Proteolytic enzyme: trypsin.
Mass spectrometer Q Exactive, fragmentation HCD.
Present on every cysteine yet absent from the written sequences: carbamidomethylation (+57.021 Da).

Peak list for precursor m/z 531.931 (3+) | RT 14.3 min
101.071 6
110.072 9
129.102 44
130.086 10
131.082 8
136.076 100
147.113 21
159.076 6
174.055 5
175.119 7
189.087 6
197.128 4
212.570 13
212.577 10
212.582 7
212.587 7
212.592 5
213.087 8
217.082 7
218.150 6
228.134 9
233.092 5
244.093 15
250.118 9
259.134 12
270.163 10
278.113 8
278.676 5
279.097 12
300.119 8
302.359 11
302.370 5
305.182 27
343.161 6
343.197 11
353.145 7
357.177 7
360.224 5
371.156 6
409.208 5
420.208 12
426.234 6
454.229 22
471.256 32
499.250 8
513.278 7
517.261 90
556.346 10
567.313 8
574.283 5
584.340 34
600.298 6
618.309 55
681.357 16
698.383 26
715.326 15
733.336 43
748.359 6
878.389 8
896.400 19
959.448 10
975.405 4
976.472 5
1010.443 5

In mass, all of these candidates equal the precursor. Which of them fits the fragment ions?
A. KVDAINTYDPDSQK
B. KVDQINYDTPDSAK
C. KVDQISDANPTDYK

KVDQINYDTPDSAK (B). Matching b and y ions: 4 for A, 15 for B and 6 for C.

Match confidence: 0.99
Ion assignments:
ion	m/z
y1	147.113
y2	218.150
y3	305.182
y4	420.208
y5	517.261
y5++	259.134
y6	618.309
y7	733.336
y8	896.400
y9	1010.443
b3	343.197
b4	471.256
b5	584.340
b6	698.383
b8	976.472
y1-H2O	129.102
y1-NH3	130.086
y5-H2O	499.250
y6-H2O	600.298
y7-H2O	715.326
y8-H2O	878.389
b4-NH3	454.229
b5-NH3	567.313
b6-NH3	681.357
b8-NH3	959.448
a5	556.346
SA-CO internal	131.082
SA internal	159.076
DT-CO internal	189.087
PD internal	213.087
DT internal	217.082
IN internal	228.134
DQ internal	244.093
NY-CO internal	250.118
NY internal	278.113
YD internal	279.097
PDS internal	300.119
VDQ internal	343.161
DQI internal	357.177
PDSA internal	371.156
imm. Q	101.071
imm. Y	136.076